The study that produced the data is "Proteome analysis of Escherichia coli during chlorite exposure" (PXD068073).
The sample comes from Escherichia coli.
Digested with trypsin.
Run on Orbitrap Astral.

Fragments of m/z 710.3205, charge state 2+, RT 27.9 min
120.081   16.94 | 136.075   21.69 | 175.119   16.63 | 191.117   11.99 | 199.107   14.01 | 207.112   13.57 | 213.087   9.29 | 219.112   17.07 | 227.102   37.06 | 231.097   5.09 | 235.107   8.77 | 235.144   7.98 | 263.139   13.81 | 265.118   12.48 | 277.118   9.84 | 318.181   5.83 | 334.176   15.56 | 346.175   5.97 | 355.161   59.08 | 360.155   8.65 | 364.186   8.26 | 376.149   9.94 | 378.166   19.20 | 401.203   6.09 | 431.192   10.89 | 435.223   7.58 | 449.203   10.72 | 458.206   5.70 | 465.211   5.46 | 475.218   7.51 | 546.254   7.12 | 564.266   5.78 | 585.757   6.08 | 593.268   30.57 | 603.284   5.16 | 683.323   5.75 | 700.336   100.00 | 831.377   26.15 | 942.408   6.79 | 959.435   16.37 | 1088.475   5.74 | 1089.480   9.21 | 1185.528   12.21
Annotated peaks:
* 136.075 = Y immonium
* 175.119 = y1
* 199.107 = PE-CO internal
* 207.112 = a2
* 227.102 = PE internal
* 235.107 = b2
* 355.161 = PEQ internal
* 593.268 = y10^2
* 603.284 = y5
* 700.336 = y6
* 831.377 = y7
* 942.408 = y8-NH3
* 959.435 = y8
* 1088.475 = y9
* 1185.528 = y10
Putative IDs:
#1 YAPEQMPGQQDR, probability 99%
Modifications: none
Elemental formula: C59H90N18O21S
Calculated mass: 1418.6249 Da
Explained intensity: 58%
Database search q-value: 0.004
Protein's organism: Escherichia coli
Precursor neutral mass: 1418.626 Da
Termini: one end was not made by the enzyme
Residues the ladder does not order: Y1-A2, G8-D11